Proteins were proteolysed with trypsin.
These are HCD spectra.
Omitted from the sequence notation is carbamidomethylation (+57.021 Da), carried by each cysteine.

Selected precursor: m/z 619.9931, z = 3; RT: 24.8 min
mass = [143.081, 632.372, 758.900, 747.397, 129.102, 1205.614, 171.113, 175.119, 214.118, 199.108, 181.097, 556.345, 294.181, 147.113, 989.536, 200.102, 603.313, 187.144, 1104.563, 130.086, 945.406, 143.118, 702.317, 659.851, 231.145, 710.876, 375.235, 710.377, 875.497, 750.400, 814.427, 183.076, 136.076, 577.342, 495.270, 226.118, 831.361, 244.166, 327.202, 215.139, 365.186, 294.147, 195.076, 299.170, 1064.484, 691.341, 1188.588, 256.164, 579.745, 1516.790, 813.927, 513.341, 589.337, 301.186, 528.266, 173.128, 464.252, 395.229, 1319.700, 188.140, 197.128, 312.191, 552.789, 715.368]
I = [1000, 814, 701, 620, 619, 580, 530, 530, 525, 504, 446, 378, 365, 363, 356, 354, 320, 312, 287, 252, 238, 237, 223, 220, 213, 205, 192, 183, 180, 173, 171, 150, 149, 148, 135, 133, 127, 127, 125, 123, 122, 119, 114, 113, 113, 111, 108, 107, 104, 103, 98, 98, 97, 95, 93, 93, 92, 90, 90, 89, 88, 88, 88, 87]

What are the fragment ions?
175.119 = y(1)+ +R, 375.235 = y(3)+ +TV, 632.372 = y(6)+ +GTV, 747.397 = y(7)+ +D, 875.497 = y(8)+ +K, 989.536 = y(9)+ +N, 495.270 = y(9)++, 1104.563 = y(10)+ +D, 552.789 = y(10)++, 1205.614 = y(11)+ +T, 603.313 = y(11)++, 659.851 = y(12)++ +I, 710.377 = y(13)++ +T, 1516.790 = y(14)+ +P, 758.900 = y(14)++, 143.081 = b(1)+ +[Carbamyl]-V, 214.118 = b(2)+ +A, 1188.588 = y(11)-NH3+, 813.927 = y(15)-H2O++, 171.113 = internal PT-CO, 181.097 = internal PT-H2O, 187.144 = internal TI-CO, 197.128 = internal TI-H2O, 199.108 = internal PT, 200.102 = internal AQ, 215.139 = internal TI, 226.118 = internal QP, 294.181 = internal PTI-H2O, 312.191 = internal PTI, 528.266 = internal PTITD, 710.876 = y(13)++ M+1, 814.427 = y(15)-H2O++ M+1

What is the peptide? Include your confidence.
{"[Carbamyl]-VAQPTITDNKDGTVTVR": 0.99}

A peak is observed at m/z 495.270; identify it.
It is y(9)++ at m/z 495.270: the last 9 residues (NKDGTVTVR), charge 2+.